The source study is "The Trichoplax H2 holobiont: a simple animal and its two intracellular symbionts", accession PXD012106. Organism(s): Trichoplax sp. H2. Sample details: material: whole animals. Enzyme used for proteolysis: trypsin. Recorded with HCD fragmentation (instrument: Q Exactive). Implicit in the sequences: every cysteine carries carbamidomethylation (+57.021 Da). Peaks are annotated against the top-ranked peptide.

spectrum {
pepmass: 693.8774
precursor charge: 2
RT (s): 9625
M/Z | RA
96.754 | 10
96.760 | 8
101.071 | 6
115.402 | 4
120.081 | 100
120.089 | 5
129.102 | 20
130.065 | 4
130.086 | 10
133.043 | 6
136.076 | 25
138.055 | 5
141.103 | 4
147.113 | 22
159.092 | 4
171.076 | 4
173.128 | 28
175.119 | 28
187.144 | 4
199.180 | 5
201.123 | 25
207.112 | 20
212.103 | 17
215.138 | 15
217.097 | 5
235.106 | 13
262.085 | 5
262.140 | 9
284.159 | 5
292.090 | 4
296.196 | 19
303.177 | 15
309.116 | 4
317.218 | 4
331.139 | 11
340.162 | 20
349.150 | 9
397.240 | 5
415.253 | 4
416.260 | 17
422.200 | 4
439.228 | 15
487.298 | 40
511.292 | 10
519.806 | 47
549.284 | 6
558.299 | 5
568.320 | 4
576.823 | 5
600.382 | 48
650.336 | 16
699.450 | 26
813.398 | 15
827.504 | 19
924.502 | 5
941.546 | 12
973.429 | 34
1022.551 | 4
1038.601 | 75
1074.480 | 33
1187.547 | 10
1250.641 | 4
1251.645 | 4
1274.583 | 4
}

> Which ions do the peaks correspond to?
y1 +R: 175.119
y2 +Q: 303.177
y3 +L: 416.260
y4 +A: 487.298
y5 +I: 600.382
y6 +V: 699.450
y7 +Q: 827.504
y8 +N: 941.546
y9 +P: 1038.601
y9 2+: 519.806
y10 2+ +N: 576.823
b2 +FS: 235.106
b3 +N: 349.150
y9-NH3 2+: 511.292
y10-NH3 2+: 568.320
b2-H2O: 217.097
b3-H2O: 331.139
a2: 207.112
int. NP: 212.103
int. PNQ: 340.162
int. PNQV: 439.228
immonium Q: 101.071
immonium F: 120.081

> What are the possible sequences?
FSNPNQVIALQR (confidence 0.99)
Likely also present: LSLTCYTTSVDK, charge 2, m/z 694.34; its peaks: y1 147.113, b2 201.123, y2 262.140, b4 415.253, y5 549.284, y6 650.336, y7 813.398, y8 973.429, y9 1074.480, y11 1274.583